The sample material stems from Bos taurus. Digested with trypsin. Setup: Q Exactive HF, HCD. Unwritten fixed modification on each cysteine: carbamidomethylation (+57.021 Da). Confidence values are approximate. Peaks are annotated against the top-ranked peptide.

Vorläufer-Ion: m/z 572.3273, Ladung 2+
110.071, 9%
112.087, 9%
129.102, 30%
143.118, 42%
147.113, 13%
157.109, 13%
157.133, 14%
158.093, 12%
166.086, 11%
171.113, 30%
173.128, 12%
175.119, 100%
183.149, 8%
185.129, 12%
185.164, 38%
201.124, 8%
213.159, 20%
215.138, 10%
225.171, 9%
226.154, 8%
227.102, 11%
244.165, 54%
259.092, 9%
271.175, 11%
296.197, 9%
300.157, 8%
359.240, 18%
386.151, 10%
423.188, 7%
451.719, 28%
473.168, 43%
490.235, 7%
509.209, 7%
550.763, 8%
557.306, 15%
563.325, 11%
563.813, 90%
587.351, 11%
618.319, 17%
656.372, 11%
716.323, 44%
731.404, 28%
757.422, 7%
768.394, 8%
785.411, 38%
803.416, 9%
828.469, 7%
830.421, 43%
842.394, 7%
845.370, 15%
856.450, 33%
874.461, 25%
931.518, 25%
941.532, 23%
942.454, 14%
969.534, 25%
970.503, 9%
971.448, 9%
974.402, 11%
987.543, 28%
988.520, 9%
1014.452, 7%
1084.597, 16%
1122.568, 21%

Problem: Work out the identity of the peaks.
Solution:
m/z 175.119: y1 +R
m/z 359.240: y3 +AL
m/z 587.351: y5 +VE
m/z 803.416: y7 +SE
m/z 874.461: y8 +A
m/z 987.543: y9 +L
m/z 557.306: b5
m/z 656.372: b6 +V
m/z 785.411: b7 +E
m/z 856.450: b8 +A
m/z 969.534: b9 +L
m/z 157.109: y1-H2O
m/z 158.093: y1-NH3
m/z 271.175: y2-NH3
m/z 768.394: b7-NH3
m/z 757.422: a7
m/z 563.325: precursor-H2O^2
m/z 563.813: precursor-NH3^2
m/z 112.087: imm. R-NH3

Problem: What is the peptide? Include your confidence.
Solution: RLASEVEALR
Estimated probability: 99%
Competing matches: none
Probably co-isolated: GLEEPEMDPK [z=2] - y1 147.113, b2 171.113, y2 244.165, b3 300.157, y4 490.235, y6 716.323, y7 845.370